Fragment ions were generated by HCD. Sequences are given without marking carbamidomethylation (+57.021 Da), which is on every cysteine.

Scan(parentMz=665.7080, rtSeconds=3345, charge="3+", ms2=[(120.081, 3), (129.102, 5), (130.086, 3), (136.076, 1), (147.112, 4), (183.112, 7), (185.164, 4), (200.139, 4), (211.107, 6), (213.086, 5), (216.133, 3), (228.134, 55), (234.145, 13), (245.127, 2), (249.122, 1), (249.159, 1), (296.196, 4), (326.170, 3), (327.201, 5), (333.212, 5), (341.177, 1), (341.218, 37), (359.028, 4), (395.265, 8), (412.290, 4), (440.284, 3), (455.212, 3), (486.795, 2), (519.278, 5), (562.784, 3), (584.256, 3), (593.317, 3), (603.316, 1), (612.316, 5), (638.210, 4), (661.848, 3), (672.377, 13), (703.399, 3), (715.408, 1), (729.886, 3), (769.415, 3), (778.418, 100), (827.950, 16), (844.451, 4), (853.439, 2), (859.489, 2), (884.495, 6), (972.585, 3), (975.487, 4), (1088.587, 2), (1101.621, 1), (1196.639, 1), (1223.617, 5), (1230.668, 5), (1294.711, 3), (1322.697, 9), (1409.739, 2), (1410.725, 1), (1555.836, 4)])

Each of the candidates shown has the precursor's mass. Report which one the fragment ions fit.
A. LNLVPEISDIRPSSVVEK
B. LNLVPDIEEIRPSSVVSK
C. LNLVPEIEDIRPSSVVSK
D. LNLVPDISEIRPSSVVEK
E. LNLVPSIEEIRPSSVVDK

Pick B, LNLVPDIEEIRPSSVVSK. Matched b and y fragment ions: 9 for A, 18 for B, 15 for C, 11 for D and 9 for E.

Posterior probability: 99%
Fragment annotation: 129.10 y1-H2O; 130.09 y1-NH3; 147.11 y1; 200.14 a2; 211.11 b2-NH3; 213.09 internal-PD; 216.13 y2-H2O; 228.13 b2; 234.15 y2; 326.17 internal-PDI; 327.20 internal-NLV; 333.21 y3; 341.22 b3; 412.29 a4; 440.28 b4; 455.21 internal-PDIE; 486.80 y9 2+; 584.26 internal-PDIEE; 672.38 y12 2+; 703.40 y7; 729.89 y13 2+; 769.42 y14-H2O 2+; 778.42 y14 2+; 827.95 y15 2+; 859.49 y8; 884.50 y16 2+; 972.59 y9; 1101.62 y10; 1230.67 y11; 1555.84 y14